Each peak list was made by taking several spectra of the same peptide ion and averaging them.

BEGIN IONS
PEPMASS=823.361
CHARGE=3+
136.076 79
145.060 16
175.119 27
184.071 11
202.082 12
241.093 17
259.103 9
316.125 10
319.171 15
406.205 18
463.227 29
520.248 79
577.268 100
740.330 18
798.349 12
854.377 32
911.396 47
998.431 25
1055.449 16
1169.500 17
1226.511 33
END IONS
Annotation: 175.119 -> y_1, 319.171 -> y_3, 406.205 -> y_4, 463.227 -> y_5, 520.248 -> y_6, 577.268 -> y_7, 740.330 -> y_8, 854.377 -> y_10, 911.396 -> y_11, 998.431 -> y_12, 1055.449 -> y_13, 1169.500 -> y_15, 1226.511 -> y_16, 145.060 -> internal GS, 184.071 -> internal GGS-H2O, 202.082 -> internal GGS, 259.103 -> internal GGSG, 136.076 -> immonium Y
Top hit: YGRGSRGGSGGSYGGGGSGGGYGGGSGSR
P(correct): 0.90
Not ruled out: none
Modified residues: none
Monoisotopic mass: 2467.0609 Da
Cleavages seen: 13 of 28
Protein: Keratin, type I cytoskeletal 9 (KRT9, P35527)
Location: 485-513
Stretches of unproven order: Y1-Y13, G27-S28

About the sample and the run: Sample: Homo sapiens. Which fragmentation method? HCD.